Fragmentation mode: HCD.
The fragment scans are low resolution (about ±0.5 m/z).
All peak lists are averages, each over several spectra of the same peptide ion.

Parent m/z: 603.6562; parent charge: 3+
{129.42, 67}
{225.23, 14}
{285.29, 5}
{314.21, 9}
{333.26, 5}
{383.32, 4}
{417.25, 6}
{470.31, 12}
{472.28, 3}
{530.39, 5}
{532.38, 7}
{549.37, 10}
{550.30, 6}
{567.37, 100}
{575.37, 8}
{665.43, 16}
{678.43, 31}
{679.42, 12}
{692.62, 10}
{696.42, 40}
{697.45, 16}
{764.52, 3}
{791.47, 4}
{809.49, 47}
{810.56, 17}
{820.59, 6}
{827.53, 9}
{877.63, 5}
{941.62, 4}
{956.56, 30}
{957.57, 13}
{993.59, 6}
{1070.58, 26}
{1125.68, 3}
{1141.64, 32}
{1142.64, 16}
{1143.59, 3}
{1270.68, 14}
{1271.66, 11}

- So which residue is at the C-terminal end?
  Residue: lysine (K).

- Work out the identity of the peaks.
  m/z 470.31: y4
m/z 567.37: y5
m/z 696.42: y6
m/z 809.49: y7
m/z 956.56: y8
m/z 1070.58: y9
m/z 1141.64: y10
m/z 1270.68: y11
m/z 692.62: y12^2
m/z 549.37: y5-H2O
m/z 678.43: y6-H2O
m/z 791.47: y7-H2O
m/z 679.42: y6-H2O isotope
m/z 697.45: y6 isotope
m/z 810.56: y7 isotope
m/z 957.57: y8 isotope
m/z 1142.64: y10 isotope
m/z 1271.66: y11 isotope

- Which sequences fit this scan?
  {"GVIGVLEANFIEPAHDK": "99%"}